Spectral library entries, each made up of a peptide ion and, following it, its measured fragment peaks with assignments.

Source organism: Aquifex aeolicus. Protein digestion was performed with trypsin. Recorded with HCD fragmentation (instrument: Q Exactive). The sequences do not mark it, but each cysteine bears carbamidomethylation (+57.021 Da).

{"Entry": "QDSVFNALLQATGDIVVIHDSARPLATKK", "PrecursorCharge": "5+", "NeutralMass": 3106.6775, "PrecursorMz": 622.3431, "moz": [155.081, 172.108, 173.092, 185.164, 199.181, 200.103, 201.124, 229.119, 242.150, 262.117, 274.102, 284.126, 313.188, 345.140, 346.155, 381.675, 430.187, 438.217, 456.173, 486.304, 512.307, 522.291, 526.551, 543.818, 550.005, 550.335, 569.261, 607.354, 607.685, 612.347, 641.033, 658.708, 664.713, 668.888, 685.353, 691.307, 695.395, 701.398, 701.728, 707.400, 709.380, 718.422, 733.416, 744.326, 745.315, 762.340, 767.955, 782.900, 824.494, 857.412, 858.409, 859.402, 875.424, 882.015, 897.009, 910.523, 952.046, 961.047, 988.057, 996.557, 1015.547, 1052.078, 1086.626, 1223.681], "RelativeIntensity": [124, 133, 135, 109, 128, 131, 145, 86, 454, 97, 271, 91, 115, 140, 94, 170, 83, 155, 139, 105, 96, 91, 131, 92, 103, 120, 87, 223, 376, 475, 188, 125, 218, 498, 105, 170, 181, 557, 1000, 88, 152, 702, 87, 283, 563, 532, 989, 97, 287, 186, 224, 122, 282, 185, 86, 435, 90, 360, 105, 453, 83, 169, 99, 132], "ion": ["int(AT-H2O)", "int(QA-CO)", "int(AT)", "", "", "int(QA)", "int(DI-CO)", "int(DI)", "int(LQ)", "int(FN)", "int(TGD)", "", "int(LQA)", "int(ATGD)", "", "", "b4", "", "", "y9²⁺", "y14³⁺", "", "", "y10²⁺", "y15³⁺", "y15³⁺+i", "", "y17³⁺", "y17³⁺+i", "y11²⁺", "y18³⁺", "", "y19³⁺", "y12²⁺", "", "b6", "", "", "", "y20³⁺", "", "y13²⁺", "", "b7-H2O", "b7-NH3", "b7", "y14²⁺", "", "y15²⁺", "b8-H2O", "b8-NH3", "", "b8", "y16²⁺", "", "y17²⁺", "y18-H2O²⁺", "y18²⁺", "y19-NH3²⁺", "y19²⁺", "", "y20-NH3²⁺", "y10", "y11"]}
Confidence in the match: very strong, 99%

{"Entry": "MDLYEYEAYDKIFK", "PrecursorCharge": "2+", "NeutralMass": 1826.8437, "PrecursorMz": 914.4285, "moz": [183.148, 193.097, 201.069, 201.123, 207.113, 211.144, 219.080, 221.091, 229.119, 244.129, 247.074, 249.158, 265.118, 277.154, 293.113, 294.180, 312.192, 332.163, 350.133, 360.158, 364.151, 373.208, 392.179, 406.195, 407.264, 456.177, 478.223, 495.225, 520.275, 521.229, 523.219, 535.357, 624.266, 644.315, 650.389, 652.266, 702.344, 720.352, 734.851, 735.347, 738.395, 770.317, 791.391, 793.375, 813.452, 865.424, 883.422, 884.492, 899.381, 944.380, 1012.455, 1013.521, 1030.488, 1043.497, 1045.027, 1095.547, 1175.524, 1176.590, 1273.682, 1287.623, 1305.632, 1444.799, 1468.695, 1534.664], "RelativeIntensity": [126, 95, 97, 113, 104, 95, 111, 58, 86, 84, 1000, 163, 85, 149, 260, 353, 83, 103, 82, 821, 61, 94, 69, 90, 123, 65, 65, 160, 55, 109, 102, 245, 86, 77, 172, 109, 55, 92, 117, 164, 71, 72, 106, 60, 237, 58, 166, 344, 72, 73, 162, 426, 61, 79, 170, 67, 164, 872, 122, 83, 659, 56, 359, 68], "ion": ["", "", "", "int(DL-CO)", "", "", "a2", "", "int(DL)", "int(DK)", "b2", "", "int(YE-CO)", "y2-NH3", "int(YE)", "y2", "", "a3", "int(AYD)", "b3", "int(YEA)", "", "int(DLY)", "int(LYE)", "y3", "int(YEY)", "", "a4", "int(YDKI)", "", "b4", "y4", "a5", "y10-H2O²⁺", "y5", "b5", "", "", "y11²⁺", "y11²⁺+i", "", "", "y12²⁺", "", "y6", "", "", "y7", "", "b7", "", "y8", "", "", "", "", "", "y9", "", "y10-H2O", "y10", "", "y11", "b12"]}
Confidence in the match: very strong, 99%